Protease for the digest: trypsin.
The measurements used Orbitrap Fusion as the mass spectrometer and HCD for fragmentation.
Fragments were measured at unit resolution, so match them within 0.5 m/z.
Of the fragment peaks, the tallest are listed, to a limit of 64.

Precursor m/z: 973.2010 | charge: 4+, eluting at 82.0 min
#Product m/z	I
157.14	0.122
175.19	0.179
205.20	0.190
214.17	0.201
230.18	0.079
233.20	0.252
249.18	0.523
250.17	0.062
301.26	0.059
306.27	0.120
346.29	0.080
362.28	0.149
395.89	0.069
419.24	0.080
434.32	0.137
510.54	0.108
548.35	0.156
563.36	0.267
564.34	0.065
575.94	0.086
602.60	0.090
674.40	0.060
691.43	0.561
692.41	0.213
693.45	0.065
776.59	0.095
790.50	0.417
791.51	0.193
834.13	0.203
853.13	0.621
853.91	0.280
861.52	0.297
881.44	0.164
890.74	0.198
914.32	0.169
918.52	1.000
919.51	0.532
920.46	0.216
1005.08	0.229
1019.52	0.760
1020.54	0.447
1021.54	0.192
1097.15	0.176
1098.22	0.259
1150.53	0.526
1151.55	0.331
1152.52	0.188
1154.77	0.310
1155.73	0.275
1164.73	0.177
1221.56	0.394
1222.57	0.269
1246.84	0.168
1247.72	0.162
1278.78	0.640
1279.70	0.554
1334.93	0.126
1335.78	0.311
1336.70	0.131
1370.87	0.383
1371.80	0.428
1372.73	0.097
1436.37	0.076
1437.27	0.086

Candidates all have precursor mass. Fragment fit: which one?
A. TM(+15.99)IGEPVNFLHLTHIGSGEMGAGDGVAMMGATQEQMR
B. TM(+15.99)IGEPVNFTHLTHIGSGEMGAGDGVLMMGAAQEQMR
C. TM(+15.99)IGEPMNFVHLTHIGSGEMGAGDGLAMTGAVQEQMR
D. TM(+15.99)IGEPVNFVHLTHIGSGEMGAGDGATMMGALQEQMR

Best fit: C
Matching the b and y ions to the spectrum gives 15 for A, 16 for B, 31 for C and 15 for D.

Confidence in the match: 0.95
Ions assigned:
y1-H2O: 157.14
y1: 175.19
b2: 249.18
y2: 306.27
y5 2+: 346.29
b3: 362.28
y6 2+: 395.89
b4: 419.24
y3: 434.32
y9 2+: 510.54
b5: 548.35
y4: 563.36
y4 isotope: 564.34
y10 2+: 575.94
y5-NH3: 674.40
y5: 691.43
y5 isotope: 692.41
b22 3+ or b7: 776.59
y6: 790.50
y6 isotope: 791.51
b24 3+: 834.13
b25 3+: 853.13
y7: 861.52
b26 3+: 890.74
b27 3+: 914.32
y8: 918.52
y8 isotope: 919.51
y20 2+: 1005.08
y9: 1019.52
y9 isotope: 1020.54
y10: 1150.53
y10 isotope: 1151.55
y11: 1221.56
y11 isotope: 1222.57
b25 2+: 1278.78
b27 2+: 1370.87
b28 2+: 1436.37